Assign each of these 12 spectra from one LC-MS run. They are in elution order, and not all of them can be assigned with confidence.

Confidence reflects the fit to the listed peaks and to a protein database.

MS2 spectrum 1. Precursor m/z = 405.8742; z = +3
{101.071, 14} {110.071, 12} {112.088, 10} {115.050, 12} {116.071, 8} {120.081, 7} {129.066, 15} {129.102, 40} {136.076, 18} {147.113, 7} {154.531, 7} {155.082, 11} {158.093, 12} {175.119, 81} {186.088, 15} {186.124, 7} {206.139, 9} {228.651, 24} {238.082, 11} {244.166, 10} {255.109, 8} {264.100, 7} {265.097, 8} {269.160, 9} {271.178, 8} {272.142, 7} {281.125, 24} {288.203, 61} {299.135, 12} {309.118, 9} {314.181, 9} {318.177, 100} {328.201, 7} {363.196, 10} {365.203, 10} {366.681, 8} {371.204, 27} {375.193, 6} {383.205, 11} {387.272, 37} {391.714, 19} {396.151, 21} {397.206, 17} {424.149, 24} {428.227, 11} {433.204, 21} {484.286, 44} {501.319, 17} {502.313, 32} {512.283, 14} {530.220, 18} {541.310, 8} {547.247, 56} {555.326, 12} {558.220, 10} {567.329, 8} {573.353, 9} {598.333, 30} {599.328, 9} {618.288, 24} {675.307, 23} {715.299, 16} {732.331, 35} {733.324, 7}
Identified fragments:
  175.12 y1 +R
  318.18 y2 +E[+14.0157]
  433.20 y3 +D
  547.25 y4 +N
  618.29 y5 +A
  675.31 y6 +G
  732.33 y7 +G
  186.12 b2 +GK
  371.20 b5 +GGA
  484.29 b6 +L
  541.31 b7 +G
  598.33 b8 +G
  158.09 y1-NH3
  530.22 y4-NH3
  715.30 y7-NH3
  383.21 b10-H2O++
  101.07 internal GA-CO
  115.05 internal GG
  129.07 internal GA
  186.09 internal AN
  314.18 internal KGGA
  112.09 immonium R-NH3
ID: GKGGALGGANDE[+14.0157]R [high, 90%]
Precursor mass error: +0.3 ppm
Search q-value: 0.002

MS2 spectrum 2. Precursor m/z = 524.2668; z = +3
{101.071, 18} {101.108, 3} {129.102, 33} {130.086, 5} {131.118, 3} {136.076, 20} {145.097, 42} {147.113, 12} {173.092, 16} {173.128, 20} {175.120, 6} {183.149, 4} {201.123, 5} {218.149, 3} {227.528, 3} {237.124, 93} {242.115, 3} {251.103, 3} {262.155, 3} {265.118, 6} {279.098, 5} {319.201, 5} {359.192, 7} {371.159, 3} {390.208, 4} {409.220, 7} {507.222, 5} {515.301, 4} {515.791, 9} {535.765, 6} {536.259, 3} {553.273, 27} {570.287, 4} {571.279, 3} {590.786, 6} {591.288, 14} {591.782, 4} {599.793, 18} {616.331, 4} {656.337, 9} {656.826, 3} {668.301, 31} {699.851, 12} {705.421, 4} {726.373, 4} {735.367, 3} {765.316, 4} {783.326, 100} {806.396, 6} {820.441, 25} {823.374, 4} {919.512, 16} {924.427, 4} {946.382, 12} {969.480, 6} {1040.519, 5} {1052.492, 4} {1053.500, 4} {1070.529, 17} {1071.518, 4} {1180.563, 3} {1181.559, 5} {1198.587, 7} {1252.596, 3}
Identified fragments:
  147.11 y1 +K
  359.19 y3 +PD
  237.12 y4++ +N
  570.29 y5 +P
  969.48 y8 +NER
  1070.53 y9 +T
  535.77 y9++
  1198.59 y10 +Q
  599.79 y10++
  656.34 y11++ +I
  699.85 y12++ +S
  735.37 y13++ +A
  173.09 b2 +TA
  129.10 y1-H2O
  130.09 y1-NH3
  1053.50 y9-NH3
  1180.56 y10-H2O
  1181.56 y10-NH3
  590.79 y10-H2O++
  591.29 y10-NH3++
  726.37 y13-H2O++
  242.12 b3-H2O
  145.10 a2
  173.13 internal SI-CO
  201.12 internal SI
  101.07 immonium Q
  101.11 immonium K
ID: TASIQTNERPNPDK [very high, 99%]
Precursor mass error: +2.5 ppm
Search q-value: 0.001
Peptide ends: one end was not made by the enzyme

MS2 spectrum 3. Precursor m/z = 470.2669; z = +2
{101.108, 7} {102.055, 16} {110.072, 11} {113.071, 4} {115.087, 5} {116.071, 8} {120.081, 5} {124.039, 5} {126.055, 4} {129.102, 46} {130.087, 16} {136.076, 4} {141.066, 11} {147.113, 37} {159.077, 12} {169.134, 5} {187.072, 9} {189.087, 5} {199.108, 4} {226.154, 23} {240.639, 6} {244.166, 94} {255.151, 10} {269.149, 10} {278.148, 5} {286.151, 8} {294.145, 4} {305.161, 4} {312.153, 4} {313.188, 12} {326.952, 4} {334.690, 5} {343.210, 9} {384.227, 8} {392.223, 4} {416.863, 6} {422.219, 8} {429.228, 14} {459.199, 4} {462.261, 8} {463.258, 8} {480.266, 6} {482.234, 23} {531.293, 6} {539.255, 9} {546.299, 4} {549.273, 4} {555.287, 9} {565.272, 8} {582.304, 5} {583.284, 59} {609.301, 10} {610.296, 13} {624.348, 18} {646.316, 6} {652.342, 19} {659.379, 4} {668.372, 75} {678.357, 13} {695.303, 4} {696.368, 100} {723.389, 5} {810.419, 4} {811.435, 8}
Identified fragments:
  147.11 y1 +K
  244.17 y2 +P
  482.23 b4
  583.28 b5 +T
  696.37 b6 +L
  129.10 y1-H2O
  130.09 y1-NH3
  226.15 y2-H2O
  565.27 b5-H2O
  678.36 b6-H2O
  555.29 a5
  668.37 a6
  101.11 immonium K
ID: LRD[-18.0106]DTLPK [low, 45%]; alternatively LRDD[-18.0106]TLPK [low, 45%]

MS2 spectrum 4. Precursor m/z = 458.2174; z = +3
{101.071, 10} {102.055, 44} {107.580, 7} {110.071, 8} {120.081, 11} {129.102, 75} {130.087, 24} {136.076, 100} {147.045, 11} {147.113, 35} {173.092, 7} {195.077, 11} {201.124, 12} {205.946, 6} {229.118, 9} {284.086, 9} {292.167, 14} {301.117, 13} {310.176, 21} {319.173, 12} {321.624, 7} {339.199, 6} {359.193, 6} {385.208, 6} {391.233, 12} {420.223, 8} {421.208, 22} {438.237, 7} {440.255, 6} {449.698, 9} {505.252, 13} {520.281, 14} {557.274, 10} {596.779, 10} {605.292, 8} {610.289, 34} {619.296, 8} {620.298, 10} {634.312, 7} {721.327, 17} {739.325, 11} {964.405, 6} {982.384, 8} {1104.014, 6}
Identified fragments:
  147.11 y1 +K
  310.18 y2 +Y
  438.24 y3 +Q
  610.29 y4 +D[+57.0215]
  739.33 y5 +E
  605.29 y9++
  292.17 b2 +YK
  391.23 b3 +V
  520.28 b4 +E
  634.31 b5 +N
  129.10 y1-H2O
  130.09 y1-NH3
  420.22 y3-H2O
  421.21 y3-NH3
  721.33 y5-H2O
  964.41 y7-H2O
  596.78 y9-NH3++
  201.12 internal VE-CO
  229.12 internal VE
  301.12 internal D[+57.0215]Q
  101.07 immonium Q
  102.06 immonium E
  136.08 immonium Y
ID: YKVENED[+57.0215]QYK [moderate, 70%]

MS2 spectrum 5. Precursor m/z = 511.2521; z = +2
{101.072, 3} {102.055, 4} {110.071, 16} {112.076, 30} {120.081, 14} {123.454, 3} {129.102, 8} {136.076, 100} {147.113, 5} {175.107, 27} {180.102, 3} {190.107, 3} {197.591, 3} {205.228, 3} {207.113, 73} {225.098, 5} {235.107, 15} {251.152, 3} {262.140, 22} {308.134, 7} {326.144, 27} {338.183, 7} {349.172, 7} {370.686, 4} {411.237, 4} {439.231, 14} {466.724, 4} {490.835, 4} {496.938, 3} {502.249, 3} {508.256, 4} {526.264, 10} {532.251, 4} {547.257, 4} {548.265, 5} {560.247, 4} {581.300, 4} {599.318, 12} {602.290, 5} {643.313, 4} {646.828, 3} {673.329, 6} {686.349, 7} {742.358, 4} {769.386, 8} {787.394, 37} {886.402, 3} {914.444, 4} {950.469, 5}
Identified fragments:
  147.11 y1 +K
  262.14 y2 +S[+27.9949]
  349.17 y3 +S
  599.32 y5 +HL
  686.35 y6 +S
  787.39 y7 +T
  950.47 y8 +Y
  235.11 b2 +AY
  560.25 b5 +TSH
  673.33 b6 +L
  129.10 y1-H2O
  581.30 y5-H2O
  769.39 y7-H2O
  466.72 y8-H2O++
  742.36 b7-H2O
  207.11 a2
  532.25 a5
  502.25 precursor-H2O++
  225.10 internal SH
  251.15 internal HL
  308.13 internal TSH-H2O
  326.14 internal TSH
  338.18 internal SHL
  439.23 internal TSHL
  110.07 immonium H
  136.08 immonium Y
ID: AYTSHLSS[+27.9949]K [moderate, 75%]; alternatively AYTSHLSSK[+27.9949] [very low, 10%]

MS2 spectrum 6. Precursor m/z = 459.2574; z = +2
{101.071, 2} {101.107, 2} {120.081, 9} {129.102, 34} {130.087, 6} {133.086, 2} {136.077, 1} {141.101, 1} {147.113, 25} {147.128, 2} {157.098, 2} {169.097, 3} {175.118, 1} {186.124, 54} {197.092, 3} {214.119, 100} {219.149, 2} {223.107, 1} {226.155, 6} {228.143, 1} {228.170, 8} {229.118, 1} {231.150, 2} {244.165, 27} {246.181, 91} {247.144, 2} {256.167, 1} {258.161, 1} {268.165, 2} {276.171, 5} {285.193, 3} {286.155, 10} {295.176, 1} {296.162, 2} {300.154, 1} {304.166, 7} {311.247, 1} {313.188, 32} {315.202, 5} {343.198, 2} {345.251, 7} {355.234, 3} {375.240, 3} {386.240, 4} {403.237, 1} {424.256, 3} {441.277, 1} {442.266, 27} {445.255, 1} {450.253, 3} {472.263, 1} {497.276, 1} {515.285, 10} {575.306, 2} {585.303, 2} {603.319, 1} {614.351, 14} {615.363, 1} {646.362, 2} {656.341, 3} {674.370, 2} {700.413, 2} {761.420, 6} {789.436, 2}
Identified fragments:
  147.11 y1 +K
  244.17 y2 +P
  315.20 y3 +A
  386.24 y4 +A
  515.29 y5 +E
  614.35 y6 +V
  761.42 y7 +F
  157.10 b1 +[+27.9949]-K
  304.17 b2 +F
  403.24 b3 +V
  603.32 b5 +EA
  130.09 y1-NH3
  226.16 y2-H2O
  497.28 y5-H2O
  286.16 b2-H2O
  585.30 b5-H2O
  656.34 b6-H2O
  129.10 a1
  276.17 a2
  375.24 a3
  450.25 precursor-H2O++
  300.15 internal VEA
  101.11 immonium K
  120.08 immonium F
ID: [+27.9949]-KFVEAAPK [low, 55%]; alternatively K[+27.9949]FVEAAPK [very low, 35%]

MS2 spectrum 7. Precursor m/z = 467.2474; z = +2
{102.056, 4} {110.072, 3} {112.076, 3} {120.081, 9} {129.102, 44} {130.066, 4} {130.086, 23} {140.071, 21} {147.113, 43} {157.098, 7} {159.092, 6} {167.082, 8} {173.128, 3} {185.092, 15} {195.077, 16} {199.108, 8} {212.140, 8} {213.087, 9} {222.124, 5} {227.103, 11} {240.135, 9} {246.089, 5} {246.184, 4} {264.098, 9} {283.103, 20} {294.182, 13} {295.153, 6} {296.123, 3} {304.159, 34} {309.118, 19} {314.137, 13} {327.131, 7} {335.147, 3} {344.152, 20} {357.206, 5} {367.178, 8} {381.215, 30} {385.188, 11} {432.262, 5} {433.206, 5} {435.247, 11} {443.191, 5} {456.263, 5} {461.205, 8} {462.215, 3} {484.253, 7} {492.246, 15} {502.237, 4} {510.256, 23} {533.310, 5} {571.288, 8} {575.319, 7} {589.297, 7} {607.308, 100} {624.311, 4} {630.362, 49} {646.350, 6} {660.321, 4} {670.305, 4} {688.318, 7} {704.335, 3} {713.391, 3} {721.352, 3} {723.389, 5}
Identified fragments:
  147.11 y1 +K
  246.18 y2 +V
  432.26 y3 +W
  533.31 y4 +T
  630.36 y5 +P
  157.10 b1 +[+27.9949]-K
  502.24 b4 +M[+15.9949]PT
  688.32 b5 +W
  130.09 y1-NH3
  240.14 b2-CH4SO
  670.31 b5-H2O
  723.39 b6-CH4SO
  385.19 b6-H2O++
  129.10 a1
  660.32 a5
  435.25 precursor-CH4SO++
  159.09 immonium W
ID: [+27.9949]-KM[+15.9949]PTWVK [high, 85%]
Precursor mass error: +1.4 ppm
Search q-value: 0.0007

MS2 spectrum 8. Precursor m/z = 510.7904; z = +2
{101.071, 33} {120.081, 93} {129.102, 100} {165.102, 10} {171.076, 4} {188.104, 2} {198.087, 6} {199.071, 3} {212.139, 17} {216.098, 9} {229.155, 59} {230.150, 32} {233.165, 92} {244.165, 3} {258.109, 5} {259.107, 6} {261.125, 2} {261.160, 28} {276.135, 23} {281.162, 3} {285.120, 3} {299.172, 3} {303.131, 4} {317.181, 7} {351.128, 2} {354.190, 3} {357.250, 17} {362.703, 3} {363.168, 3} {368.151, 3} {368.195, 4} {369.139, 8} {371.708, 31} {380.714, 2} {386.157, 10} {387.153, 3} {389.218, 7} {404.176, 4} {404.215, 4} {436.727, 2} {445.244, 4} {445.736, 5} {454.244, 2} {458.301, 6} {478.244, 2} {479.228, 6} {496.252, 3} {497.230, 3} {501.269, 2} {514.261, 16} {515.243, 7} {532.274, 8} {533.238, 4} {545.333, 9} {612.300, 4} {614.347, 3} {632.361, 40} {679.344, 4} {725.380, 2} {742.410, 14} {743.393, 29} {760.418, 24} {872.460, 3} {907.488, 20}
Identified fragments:
  229.16 y2 +PL
  357.25 y3 +K
  458.30 y4 +T
  545.33 y5 +S
  632.36 y6 +S
  760.42 y7 +Q
  380.71 y7++
  907.49 y8 +F
  454.24 y8++
  261.16 b2 +IF
  389.22 b3 +Q
  445.24 b8++
  614.35 y6-H2O
  742.41 y7-H2O
  743.39 y7-NH3
  371.71 y7-H2O++
  445.74 y8-NH3++
  872.46 b8-NH3
  436.73 b8-NH3++
  233.17 a2
  188.10 internal QS-CO
  198.09 internal QS-H2O
  212.14 internal TK-H2O
  216.10 internal QS
  230.15 internal TK
  276.14 internal FQ
  285.12 internal QSS-H2O
  299.17 internal STK-H2O
  303.13 internal QSS
  317.18 internal STK
  363.17 internal FQS
  404.18 internal QSST
  404.22 internal SSTK
  101.07 immonium Q
  120.08 immonium F
ID: IFQSSTKPL [very high, 99%]
Precursor mass error: +1.1 ppm
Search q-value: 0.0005
Peptide ends: one end was not made by the enzyme

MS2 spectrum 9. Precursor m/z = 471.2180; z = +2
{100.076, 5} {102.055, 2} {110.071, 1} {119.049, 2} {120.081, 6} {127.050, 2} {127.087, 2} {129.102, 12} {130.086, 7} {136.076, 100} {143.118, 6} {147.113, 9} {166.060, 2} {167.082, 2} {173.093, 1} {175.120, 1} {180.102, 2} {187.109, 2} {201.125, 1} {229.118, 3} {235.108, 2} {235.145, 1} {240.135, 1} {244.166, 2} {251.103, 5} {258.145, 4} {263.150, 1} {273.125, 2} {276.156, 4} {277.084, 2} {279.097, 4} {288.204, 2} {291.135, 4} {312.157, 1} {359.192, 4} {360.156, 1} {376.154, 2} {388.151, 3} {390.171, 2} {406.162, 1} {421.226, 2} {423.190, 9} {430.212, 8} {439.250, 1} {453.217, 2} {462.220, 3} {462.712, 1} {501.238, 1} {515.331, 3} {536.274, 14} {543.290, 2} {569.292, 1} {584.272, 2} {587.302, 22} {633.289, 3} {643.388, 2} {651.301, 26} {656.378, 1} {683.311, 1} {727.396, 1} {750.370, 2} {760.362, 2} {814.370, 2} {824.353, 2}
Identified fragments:
  147.11 y1 +K
  276.16 y2 +E
  423.19 y3 +M[+15.9949]
  536.27 y4 +L
  651.30 y5 +D
  814.37 y6 +Y
  291.14 b2 +[+27.9949]-VY
  406.16 b3 +D
  129.10 y1-H2O
  130.09 y1-NH3
  258.15 y2-H2O
  359.19 y3-CH4SO
  587.30 y5-CH4SO
  633.29 y5-H2O
  750.37 y6-CH4SO
  273.13 b2-H2O
  388.15 b3-H2O
  501.24 b4-H2O
  100.08 a1
  462.22 precursor-H2O++
  462.71 precursor-NH3++
  201.13 internal DL-CO
  229.12 internal DL
  251.10 internal YD-CO
  277.08 internal M[+15.9949]E
  279.10 internal YD
  376.15 internal DLM[+15.9949]
  390.17 internal LM[+15.9949]E
  102.06 immonium E
  136.08 immonium Y
ID: [+27.9949]-VYDLM[+15.9949]EK [moderate, 75%]

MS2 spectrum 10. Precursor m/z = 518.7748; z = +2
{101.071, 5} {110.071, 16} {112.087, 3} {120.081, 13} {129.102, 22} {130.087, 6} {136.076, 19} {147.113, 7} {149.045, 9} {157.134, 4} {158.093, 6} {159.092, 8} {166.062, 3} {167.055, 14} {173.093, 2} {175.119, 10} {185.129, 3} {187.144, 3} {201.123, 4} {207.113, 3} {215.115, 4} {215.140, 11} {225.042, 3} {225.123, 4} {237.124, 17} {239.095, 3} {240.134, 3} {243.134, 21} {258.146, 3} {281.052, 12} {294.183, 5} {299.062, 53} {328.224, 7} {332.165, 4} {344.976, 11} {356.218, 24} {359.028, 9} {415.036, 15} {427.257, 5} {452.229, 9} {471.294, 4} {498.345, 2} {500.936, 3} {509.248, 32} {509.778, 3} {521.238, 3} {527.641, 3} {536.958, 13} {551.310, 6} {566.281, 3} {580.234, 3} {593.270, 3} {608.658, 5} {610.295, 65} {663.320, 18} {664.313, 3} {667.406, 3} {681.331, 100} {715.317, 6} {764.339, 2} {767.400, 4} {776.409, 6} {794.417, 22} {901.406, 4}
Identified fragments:
  175.12 y1 +R
  452.23 y4 +GYG
  509.25 y5 +G
  610.30 y6 +T
  681.33 y7 +A
  794.42 y8 +I
  243.13 b2 +[+27.9949]-TI
  356.22 b3 +I
  427.26 b4 +A
  158.09 y1-NH3
  215.12 y2-NH3
  593.27 y6-NH3
  663.32 y7-H2O
  332.17 y7-H2O++
  776.41 y8-H2O
  225.12 b2-H2O
  215.14 a2
  328.22 a3
  157.13 internal IA-CO
  173.09 internal AT
  185.13 internal IA
  112.09 immonium R-NH3
  136.08 immonium Y
ID: [+27.9949]-TIIATGGYGR [high, 85%]
Precursor mass error: +0.1 ppm
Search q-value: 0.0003

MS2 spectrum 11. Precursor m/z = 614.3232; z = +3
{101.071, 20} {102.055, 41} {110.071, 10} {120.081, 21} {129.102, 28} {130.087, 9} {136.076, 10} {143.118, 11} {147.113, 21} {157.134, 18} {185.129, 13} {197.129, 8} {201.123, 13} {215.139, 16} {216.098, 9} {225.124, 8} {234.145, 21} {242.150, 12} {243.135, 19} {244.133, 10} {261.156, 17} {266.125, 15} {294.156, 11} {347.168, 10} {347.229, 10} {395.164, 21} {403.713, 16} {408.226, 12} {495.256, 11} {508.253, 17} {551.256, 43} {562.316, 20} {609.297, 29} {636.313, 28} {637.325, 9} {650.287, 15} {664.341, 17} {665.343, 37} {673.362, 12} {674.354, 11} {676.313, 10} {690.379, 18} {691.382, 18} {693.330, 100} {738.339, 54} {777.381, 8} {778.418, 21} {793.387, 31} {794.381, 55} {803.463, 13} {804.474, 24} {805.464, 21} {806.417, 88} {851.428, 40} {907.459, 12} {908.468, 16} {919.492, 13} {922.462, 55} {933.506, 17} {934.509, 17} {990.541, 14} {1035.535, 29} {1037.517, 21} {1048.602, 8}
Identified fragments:
  147.11 y1 +K
  261.16 y2 +N
  408.23 y3 +F
  495.26 y4 +S
  609.30 y5 +N
  738.34 y6 +E
  851.43 y7 +L
  922.46 y8 +A
  1035.54 y9 +I
  266.13 b2 +AH[+57.0215]
  395.16 b3 +E
  508.25 b4 +I
  636.31 b5 +Q
  693.33 b6 +G
  347.17 b6++
  806.42 b7 +I
  403.71 b7++
  919.49 b8 +I
  990.54 b9 +A
  129.10 y1-H2O
  130.09 y1-NH3
  244.13 y2-NH3
  676.31 b6-NH3
  665.34 b12-NH3++
  778.42 a7
  157.13 internal IA-CO
  185.13 internal IA
  215.14 internal EI-CO
  225.12 internal EI-H2O
  242.15 internal IQ
  243.14 internal EI
  101.07 immonium Q
  102.06 immonium E
  110.07 immonium H
  120.08 immonium F
ID: AH[+57.0215]EIQGIIALENSFNK [low, 50%]; alternatively [+57.0215]-AHEIQGIIALENSFNK [very low, 25%]

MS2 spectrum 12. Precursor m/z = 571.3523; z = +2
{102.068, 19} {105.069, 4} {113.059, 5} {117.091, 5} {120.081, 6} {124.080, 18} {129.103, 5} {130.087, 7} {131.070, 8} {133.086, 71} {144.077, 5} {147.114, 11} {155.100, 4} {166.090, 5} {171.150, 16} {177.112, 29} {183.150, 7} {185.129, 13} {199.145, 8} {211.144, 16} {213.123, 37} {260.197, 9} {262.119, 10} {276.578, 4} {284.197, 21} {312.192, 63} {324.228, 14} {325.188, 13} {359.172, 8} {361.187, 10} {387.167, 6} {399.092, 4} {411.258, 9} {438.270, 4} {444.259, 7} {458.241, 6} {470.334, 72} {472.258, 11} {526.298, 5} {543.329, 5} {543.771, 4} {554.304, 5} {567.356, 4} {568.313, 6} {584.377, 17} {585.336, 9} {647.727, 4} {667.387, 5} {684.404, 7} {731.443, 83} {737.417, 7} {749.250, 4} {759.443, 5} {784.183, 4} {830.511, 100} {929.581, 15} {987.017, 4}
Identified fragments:
  147.11 y1 +K
  260.20 y2 +L
  470.33 y4 +PL
  584.38 y5 +N
  731.44 y6 +F
  830.51 y7 +V
  929.58 y8 +V
  213.12 b2 +[+27.9949]-AL
  312.19 b3 +V
  411.26 b4 +V
  129.10 y1-H2O
  130.09 y1-NH3
  567.36 y5-NH3
  185.13 a2
  284.20 a3
  171.15 internal VV-CO
  183.15 internal PL-CO
  199.15 internal VV
  211.14 internal PL
  262.12 internal FN
  324.23 internal PLL
  325.19 internal NPL
  359.17 internal FNP
  361.19 internal VFN
  438.27 internal NPLL
  458.24 internal VFNP
  472.26 internal FNPL
  120.08 immonium F
ID: [+27.9949]-ALVVFNPLLK [high, 85%]
Precursor mass error: -0.6 ppm
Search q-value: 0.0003

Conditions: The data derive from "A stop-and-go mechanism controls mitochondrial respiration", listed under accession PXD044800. The material is from Saccharomyces cerevisiae. Conditions of this sample: material: mitochondria. Peptides were generated by digestion with trypsin. These spectra were measured on Orbitrap Exploris 480.